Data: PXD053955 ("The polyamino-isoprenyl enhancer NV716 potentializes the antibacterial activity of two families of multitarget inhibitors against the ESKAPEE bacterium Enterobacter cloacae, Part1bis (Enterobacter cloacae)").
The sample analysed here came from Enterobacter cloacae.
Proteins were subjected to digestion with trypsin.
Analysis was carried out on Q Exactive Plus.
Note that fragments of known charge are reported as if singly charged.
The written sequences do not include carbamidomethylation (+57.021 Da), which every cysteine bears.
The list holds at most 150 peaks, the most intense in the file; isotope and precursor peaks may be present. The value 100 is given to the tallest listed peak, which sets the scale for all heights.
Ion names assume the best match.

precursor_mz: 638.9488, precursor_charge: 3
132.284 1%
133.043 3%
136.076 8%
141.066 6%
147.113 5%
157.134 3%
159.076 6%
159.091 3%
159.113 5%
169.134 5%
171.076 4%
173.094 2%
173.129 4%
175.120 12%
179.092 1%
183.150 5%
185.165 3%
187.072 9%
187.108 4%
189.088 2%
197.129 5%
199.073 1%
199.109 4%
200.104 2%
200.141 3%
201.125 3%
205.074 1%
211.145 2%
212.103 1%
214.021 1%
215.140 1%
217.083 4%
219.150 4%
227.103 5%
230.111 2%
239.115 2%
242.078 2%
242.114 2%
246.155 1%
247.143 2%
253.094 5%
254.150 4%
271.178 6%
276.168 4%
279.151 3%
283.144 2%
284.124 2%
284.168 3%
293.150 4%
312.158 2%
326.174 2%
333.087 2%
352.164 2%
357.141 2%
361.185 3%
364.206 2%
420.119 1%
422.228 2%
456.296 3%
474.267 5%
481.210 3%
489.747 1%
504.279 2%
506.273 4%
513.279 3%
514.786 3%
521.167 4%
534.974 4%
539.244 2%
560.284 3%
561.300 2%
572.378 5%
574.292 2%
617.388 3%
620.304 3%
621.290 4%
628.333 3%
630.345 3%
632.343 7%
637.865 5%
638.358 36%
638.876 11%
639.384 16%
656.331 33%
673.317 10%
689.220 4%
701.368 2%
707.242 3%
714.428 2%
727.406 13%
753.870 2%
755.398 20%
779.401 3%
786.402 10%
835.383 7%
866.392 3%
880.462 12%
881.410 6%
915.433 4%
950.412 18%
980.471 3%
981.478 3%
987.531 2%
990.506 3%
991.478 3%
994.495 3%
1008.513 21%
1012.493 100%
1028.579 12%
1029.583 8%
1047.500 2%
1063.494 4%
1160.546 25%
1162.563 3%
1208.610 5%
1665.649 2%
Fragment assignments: imm. C(cam) at 133.04; y1 at 147.11; a2 at 159.08; b2 at 187.07; y2 at 284.17; internal DPV at 312.16; internal VPE at 326.17; internal GCD at 333.09; b4-H2O at 357.14; internal SGCD at 420.12; y4 at 513.28; y5 at 673.32; b7-H2O at 689.22; b7 at 707.24; y6 at 786.40; y7 at 915.43; y8-H2O at 994.50; y8 at 1012.49; y10 at 1208.61
Peptide candidates:
#1 ADTSGCDPVPEICTQHK (confidence 50%)
#2 ADTSGCDPVPELCTQHK (confidence 50%)
I/L variants: identical fragment masses.
Neutral mass: 1913.825 Da